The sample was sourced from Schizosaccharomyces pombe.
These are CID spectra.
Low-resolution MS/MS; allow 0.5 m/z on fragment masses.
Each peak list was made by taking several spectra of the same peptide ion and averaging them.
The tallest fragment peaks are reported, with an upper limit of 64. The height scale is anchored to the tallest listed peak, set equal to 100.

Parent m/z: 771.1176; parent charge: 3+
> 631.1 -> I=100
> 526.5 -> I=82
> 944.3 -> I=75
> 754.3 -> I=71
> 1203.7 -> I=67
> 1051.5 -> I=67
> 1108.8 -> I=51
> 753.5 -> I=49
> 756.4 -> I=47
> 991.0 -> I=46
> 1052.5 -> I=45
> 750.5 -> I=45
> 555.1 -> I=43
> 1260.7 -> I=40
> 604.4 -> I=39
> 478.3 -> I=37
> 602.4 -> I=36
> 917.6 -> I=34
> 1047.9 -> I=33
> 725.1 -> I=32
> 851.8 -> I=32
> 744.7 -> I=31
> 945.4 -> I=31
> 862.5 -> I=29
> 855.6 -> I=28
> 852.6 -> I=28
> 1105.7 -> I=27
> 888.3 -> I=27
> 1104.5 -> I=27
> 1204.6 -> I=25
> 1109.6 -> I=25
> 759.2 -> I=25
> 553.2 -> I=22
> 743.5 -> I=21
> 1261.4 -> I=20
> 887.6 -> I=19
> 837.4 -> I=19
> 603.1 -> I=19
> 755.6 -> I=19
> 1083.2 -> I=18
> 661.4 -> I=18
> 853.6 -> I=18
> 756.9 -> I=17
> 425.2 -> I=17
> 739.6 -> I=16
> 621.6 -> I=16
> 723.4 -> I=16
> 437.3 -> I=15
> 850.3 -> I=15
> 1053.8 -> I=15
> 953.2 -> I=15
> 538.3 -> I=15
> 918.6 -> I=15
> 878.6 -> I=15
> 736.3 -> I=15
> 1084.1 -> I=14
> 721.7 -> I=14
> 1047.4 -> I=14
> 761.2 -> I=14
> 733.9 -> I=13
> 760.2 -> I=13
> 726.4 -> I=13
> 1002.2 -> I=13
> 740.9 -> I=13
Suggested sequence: NSLIVSAIGVPGSLIAGVLVEFR
Confidence: doubtful
Assigned peaks:
  631.1 y12^2
  526.5 b11^2
  1203.7 y11
  1051.5 b11
  1108.8 b12
  1052.5 b11 iso1
  555.1 b12^2
  1260.7 y12
  602.4 y11^2
  855.6 b9
  1204.6 y11 iso1
  837.4 b9-H2O